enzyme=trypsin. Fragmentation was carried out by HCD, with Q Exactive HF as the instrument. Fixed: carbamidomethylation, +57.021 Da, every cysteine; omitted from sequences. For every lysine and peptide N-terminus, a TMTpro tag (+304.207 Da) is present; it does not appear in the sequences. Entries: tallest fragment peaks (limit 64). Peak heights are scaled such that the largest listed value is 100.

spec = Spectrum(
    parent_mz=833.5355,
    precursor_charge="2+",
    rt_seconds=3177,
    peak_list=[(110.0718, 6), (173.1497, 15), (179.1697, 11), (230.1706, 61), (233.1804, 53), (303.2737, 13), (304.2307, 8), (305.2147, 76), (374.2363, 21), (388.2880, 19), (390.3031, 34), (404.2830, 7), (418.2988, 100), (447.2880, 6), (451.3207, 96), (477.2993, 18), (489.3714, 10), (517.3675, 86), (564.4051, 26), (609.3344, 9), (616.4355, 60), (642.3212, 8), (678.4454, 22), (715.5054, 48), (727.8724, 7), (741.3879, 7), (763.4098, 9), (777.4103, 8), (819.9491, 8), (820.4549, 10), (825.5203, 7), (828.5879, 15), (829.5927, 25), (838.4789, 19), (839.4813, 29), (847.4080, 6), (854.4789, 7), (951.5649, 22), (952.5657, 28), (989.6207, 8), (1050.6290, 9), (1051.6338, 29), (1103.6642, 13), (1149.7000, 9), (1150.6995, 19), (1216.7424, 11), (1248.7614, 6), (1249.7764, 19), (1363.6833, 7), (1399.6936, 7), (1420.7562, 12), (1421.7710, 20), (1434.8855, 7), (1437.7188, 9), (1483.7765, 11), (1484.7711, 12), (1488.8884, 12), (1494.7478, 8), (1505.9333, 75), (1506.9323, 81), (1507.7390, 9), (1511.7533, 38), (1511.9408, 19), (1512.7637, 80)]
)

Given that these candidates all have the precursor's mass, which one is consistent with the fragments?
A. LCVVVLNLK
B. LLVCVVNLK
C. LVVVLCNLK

C, i.e. LVVVLCNLK.

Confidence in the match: 99%
Identified fragments: 418.2988 b1; 451.3207 y1; 517.3675 b2; 305.2147 cleaved tag; 616.4355 b3; 715.5054 b4; 390.3031 a1; 564.4051 y2; 951.5649 y5; 678.4454 y3; 838.4789 y4; 828.5879 b5; 489.3714 a2; 1050.6290 y6; 1149.7000 y7; 1248.7614 y8